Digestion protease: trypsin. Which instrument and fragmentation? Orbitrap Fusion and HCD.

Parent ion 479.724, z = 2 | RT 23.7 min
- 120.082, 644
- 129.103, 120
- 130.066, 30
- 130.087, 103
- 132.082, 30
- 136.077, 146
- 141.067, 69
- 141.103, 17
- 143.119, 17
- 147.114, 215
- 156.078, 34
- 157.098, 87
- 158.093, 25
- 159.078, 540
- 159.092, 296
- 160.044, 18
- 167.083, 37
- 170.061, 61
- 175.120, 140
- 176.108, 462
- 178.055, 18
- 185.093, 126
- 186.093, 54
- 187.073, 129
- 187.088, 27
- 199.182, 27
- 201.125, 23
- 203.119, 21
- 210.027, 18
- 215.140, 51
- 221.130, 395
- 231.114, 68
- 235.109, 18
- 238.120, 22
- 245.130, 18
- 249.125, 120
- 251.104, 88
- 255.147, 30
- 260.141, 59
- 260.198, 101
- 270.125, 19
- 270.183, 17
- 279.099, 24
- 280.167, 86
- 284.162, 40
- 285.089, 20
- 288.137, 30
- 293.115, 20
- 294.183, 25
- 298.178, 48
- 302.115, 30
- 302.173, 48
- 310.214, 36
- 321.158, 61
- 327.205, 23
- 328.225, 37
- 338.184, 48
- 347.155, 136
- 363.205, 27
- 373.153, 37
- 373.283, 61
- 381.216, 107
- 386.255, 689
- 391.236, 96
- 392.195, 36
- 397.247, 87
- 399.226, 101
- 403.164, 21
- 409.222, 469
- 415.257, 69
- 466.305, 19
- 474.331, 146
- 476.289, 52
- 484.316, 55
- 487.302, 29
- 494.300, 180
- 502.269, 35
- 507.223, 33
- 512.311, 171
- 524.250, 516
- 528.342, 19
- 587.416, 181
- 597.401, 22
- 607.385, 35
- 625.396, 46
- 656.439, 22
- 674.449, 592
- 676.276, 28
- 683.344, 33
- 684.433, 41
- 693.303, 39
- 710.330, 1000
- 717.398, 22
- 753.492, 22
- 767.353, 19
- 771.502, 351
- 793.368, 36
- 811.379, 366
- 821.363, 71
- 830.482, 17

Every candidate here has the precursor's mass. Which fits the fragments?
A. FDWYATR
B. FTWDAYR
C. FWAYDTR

Option B: FTWDAYR.

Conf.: 99%
Ion assignments:
y1	175.120
y2	338.184
y3	409.222
y4	524.250
y5	710.330
y6	811.379
b2	249.125
y1-NH3	158.093
y2-NH3	321.158
y3-NH3	392.195
y4-NH3	507.223
y5-NH3	693.303
y5-NH3²⁺	347.155
y6-H2O	793.368
b2-H2O	231.114
a2	221.130
int(AY)	235.109
int(TW-CO)	260.141
int(TW-H2O)	270.125
int(TW)	288.137
int(WD)	302.115
int(WDA)	373.153
int(TWD)	403.164
immonium F	120.082
immonium Y	136.077
immonium W	159.092
Another precursor seems to contribute: DAPSITLIK, 2+, precursor 479.28. Ions: y1 147.114, b2 187.073, y2 260.198, y3 373.283, y4 474.331, y5 587.416, y6 674.449, y7 771.502